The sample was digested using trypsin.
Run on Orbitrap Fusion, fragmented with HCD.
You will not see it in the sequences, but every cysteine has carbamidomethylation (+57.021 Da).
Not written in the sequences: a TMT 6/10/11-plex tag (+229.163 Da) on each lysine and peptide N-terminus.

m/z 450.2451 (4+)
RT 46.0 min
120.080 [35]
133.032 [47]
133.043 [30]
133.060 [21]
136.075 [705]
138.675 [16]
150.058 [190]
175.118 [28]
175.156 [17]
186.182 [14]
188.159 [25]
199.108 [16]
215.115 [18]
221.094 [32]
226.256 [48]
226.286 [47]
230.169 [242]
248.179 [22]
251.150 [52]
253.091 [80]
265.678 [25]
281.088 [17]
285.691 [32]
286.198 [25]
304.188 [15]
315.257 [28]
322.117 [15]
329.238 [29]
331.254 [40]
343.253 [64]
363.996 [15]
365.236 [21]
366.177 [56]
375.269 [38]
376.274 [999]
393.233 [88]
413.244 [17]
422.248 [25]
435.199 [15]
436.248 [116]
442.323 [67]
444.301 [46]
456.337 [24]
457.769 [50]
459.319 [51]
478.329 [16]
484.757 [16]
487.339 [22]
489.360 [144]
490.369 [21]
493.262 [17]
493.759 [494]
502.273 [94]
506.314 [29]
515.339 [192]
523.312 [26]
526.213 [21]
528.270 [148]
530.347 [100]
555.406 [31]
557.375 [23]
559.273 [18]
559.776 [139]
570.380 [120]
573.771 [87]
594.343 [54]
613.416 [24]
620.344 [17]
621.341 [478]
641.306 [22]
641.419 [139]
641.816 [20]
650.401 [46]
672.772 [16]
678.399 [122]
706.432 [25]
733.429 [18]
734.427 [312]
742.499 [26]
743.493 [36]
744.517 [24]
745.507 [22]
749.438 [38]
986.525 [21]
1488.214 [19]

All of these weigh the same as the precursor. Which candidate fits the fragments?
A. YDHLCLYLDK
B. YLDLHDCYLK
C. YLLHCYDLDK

B - YLDLHDCYLK. b and y ions matched in the spectrum: 2 for A, 10 for B and 3 for C.

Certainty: near certain
Peak labels:
376.274  y1+ +K
489.360  y2+ +L
393.233  b1+ +Y
506.314  b2+ +L
621.341  b3+ +D
734.427  b4+ +L
436.248  b5++ +H
986.525  b6+ +D
493.759  b6++
573.771  b7++ +C
484.757  b6-H2O++
365.236  a1+
478.329  a2+
706.432  a4+
251.150  int LH
253.091  int HD
366.177  int DLH
133.043  C(cam) immonium
136.075  Y immonium
230.169  cleaved tag